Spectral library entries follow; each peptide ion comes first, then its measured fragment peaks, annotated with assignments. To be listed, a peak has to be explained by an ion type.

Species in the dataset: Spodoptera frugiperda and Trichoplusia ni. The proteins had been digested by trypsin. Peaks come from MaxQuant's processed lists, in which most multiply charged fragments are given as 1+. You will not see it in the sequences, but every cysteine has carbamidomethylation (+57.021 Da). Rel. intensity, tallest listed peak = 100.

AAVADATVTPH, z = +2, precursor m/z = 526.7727
110.07 40 imm. H
115.09 21 a2
143.08 32 b2
156.08 54 y1
235.12 41 y2-H2O
242.15 32 b3
253.13 100 y2
286.14 8 VAD internal
336.17 5 y3-H2O
354.18 12 y3
625.33 6 y6
740.36 7 y7
811.40 8 y8
Posterior probability: 99%